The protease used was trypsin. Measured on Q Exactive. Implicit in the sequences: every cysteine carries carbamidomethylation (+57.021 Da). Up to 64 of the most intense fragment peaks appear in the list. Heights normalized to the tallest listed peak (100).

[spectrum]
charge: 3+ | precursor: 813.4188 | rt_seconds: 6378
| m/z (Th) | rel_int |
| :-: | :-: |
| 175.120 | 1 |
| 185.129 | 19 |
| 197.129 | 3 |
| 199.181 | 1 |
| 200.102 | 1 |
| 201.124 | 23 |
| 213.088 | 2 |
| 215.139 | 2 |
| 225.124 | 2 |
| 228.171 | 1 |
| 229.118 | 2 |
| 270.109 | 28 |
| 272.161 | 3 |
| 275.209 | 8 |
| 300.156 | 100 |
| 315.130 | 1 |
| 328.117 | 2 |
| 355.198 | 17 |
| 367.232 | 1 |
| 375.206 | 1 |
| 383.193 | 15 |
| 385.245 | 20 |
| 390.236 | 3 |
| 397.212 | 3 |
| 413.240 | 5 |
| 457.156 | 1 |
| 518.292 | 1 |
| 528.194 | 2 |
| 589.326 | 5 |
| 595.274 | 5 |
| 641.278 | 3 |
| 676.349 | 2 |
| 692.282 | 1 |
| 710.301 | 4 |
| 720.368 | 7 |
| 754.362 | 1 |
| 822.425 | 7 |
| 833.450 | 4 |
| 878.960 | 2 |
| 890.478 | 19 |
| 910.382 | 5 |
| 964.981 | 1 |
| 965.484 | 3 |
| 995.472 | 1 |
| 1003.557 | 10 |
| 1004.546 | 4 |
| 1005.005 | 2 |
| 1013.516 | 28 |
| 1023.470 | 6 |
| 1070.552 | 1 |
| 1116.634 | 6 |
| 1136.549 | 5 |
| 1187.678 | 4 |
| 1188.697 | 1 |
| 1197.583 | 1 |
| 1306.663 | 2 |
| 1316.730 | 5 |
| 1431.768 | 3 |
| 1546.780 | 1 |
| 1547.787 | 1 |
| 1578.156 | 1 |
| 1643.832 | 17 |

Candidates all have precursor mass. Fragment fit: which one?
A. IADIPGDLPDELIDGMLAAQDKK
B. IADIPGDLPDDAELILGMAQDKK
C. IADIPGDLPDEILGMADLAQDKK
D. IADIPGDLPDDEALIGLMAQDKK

D, namely IADIPGDLPDDEALIGLMAQDKK. b and y ions matched: 15 for A, 19 for B, 15 for C and 21 for D.

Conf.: 99%
Marked peaks: 185.129 b2; 200.102 internal-AQ; 201.124 internal-DI-CO; 213.088 internal-PD; 229.118 internal-DI; 270.109 internal-PGD; 272.161 a3; 275.209 y2; 300.156 b3; 315.130 internal-AQD; 383.193 internal-DIPG; 385.245 a4; 390.236 y3; 397.212 internal-ADIP; 413.240 b4; 457.156 internal-PDDE; 518.292 y4; 528.194 internal-PDDEA; 589.326 y5; 595.274 internal-PGDLPD; 641.278 internal-PDDEAL; 720.368 y6; 822.425 y15^2; 833.450 y7; 878.960 y16^2; 890.478 y8; 964.981 y18^2; 1003.557 y9; 1005.005 y19-NH3^2; 1013.516 y19^2; 1116.634 y10; 1187.678 y11; 1316.730 y12; 1431.768 y13; 1546.780 y14; 1547.787 y14 iso1; 1643.832 y15